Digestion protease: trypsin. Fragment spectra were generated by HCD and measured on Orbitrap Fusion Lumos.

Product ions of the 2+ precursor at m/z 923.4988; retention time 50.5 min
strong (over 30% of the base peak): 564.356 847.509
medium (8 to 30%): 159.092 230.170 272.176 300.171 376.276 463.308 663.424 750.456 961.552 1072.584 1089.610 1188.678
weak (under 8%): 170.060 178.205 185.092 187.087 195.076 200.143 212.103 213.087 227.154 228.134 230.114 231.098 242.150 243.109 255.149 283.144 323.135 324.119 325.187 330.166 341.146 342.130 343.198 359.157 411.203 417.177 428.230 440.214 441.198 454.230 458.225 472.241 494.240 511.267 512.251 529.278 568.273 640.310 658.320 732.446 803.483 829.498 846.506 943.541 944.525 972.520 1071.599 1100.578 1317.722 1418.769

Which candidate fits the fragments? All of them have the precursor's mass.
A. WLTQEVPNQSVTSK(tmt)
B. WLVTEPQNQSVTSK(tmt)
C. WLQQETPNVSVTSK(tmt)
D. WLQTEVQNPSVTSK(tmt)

D: WLQTEVQNPSVTSK(tmt). Count the b and y ions that match: 11 for A, 6 for B, 8 for C and 15 for D.

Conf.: 0.99
Peak annotations:
- immonium W, 159.092
- int. PS, 185.092
- int. NP, 212.103
- int. TE-H2O, 213.087
- int. VQ, 228.134
- int. QT, 230.114
- intact tag, 230.170
- int. TE, 231.098
- int. LQ, 242.150
- int. QN, 243.109
- a2, 272.176
- b2, 300.171
- int. LQT-H2O, 325.187
- int. TEV, 330.166
- int. QTE-H2O, 341.146
- int. LQT, 343.198
- int. QTE, 359.157
- y1, 376.276
- b3-NH3, 411.203
- b3, 428.230
- int. QTEV, 458.225
- y2, 463.308
- int. LQTE, 472.241
- b4-H2O, 511.267
- b4-NH3, 512.251
- b4, 529.278
- y3, 564.356
- b5-H2O, 640.310
- b5, 658.320
- y4, 663.424
- y5-H2O, 732.446
- y5, 750.456
- y6-H2O, 829.498
- y6, 847.509
- y7-H2O, 943.541
- y7-NH3, 944.525
- y7, 961.552
- y8-H2O, 1071.599
- y8-NH3, 1072.584
- y8, 1089.610
- y9, 1188.678
- y10, 1317.722
- y11, 1418.769